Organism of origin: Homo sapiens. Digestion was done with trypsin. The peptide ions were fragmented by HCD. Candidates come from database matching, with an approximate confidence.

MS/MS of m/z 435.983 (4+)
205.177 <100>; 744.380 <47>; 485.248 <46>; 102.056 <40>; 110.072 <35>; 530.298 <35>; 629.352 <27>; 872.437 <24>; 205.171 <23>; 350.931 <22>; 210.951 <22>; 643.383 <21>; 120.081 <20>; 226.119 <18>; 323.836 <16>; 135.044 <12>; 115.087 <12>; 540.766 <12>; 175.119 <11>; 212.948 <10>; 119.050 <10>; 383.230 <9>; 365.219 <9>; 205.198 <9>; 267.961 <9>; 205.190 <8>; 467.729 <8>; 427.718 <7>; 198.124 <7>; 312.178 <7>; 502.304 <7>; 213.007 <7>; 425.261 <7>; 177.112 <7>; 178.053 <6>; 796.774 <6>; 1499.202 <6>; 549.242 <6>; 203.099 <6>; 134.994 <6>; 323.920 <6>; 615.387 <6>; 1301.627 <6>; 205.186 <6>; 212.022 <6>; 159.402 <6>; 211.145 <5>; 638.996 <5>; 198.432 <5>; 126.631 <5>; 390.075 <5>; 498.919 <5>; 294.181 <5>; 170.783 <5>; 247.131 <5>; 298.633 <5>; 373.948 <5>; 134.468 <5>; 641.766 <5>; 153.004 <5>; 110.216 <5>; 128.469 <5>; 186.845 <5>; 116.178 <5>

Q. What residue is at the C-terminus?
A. Arginine, R.

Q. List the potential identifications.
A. PLTAFLEPQN[Deamidated]GFLHR - 99%

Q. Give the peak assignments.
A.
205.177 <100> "n/a"; 744.380 <47> "y6"; 485.248 <46> "y8^2+"; 102.056 <40> "imm(E)"; 110.072 <35> "imm(H)"; 530.298 <35> "b5"; 629.352 <27> "y5"; 872.437 <24> "y7"; 205.171 <23> "n/a"; 350.931 <22> "n/a"; 210.951 <22> "n/a"; 643.383 <21> "b6"; 120.081 <20> "imm(F)"; 226.119 <18> "int. PQ"; 323.836 <16> "y8^3+"; 135.044 <12> "n/a"; 115.087 <12> "n/a"; 540.766 <12> "y9-H2O^2+"; 175.119 <11> "y1"; 212.948 <10> "n/a"; 119.050 <10> "n/a"; 383.230 <9> "b4"; 365.219 <9> "b4-H2O"; 205.198 <9> "n/a"; 267.961 <9> "n/a"; 205.190 <8> "n/a"; 467.729 <8> "n/a"; 427.718 <7> "n/a"; 198.124 <7> "int. PQ-CO"; 312.178 <7> "y2"; 502.304 <7> "a5"; 213.007 <7> "n/a"; 425.261 <7> "y3"; 177.112 <7> "n/a"; 178.053 <6> "n/a"; 796.774 <6> "n/a"; 1499.202 <6> "n/a"; 549.242 <6> "n/a"; 203.099 <6> "n/a"; 134.994 <6> "n/a"; 323.920 <6> "n/a"; 615.387 <6> "a6"; 1301.627 <6> "n/a"; 205.186 <6> "n/a"; 212.022 <6> "n/a"; 159.402 <6> "n/a"; 211.145 <5> "b2"; 638.996 <5> "n/a"; 198.432 <5> "n/a"; 126.631 <5> "n/a"; 390.075 <5> "n/a"; 498.919 <5> "n/a"; 294.181 <5> "b3-H2O"; 170.783 <5> "n/a"; 247.131 <5> "n/a"; 298.633 <5> "n/a"; 373.948 <5> "n/a"; 134.468 <5> "n/a"; 641.766 <5> "n/a"; 153.004 <5> "n/a"; 110.216 <5> "n/a"; 128.469 <5> "n/a"; 186.845 <5> "n/a"; 116.178 <5> "n/a"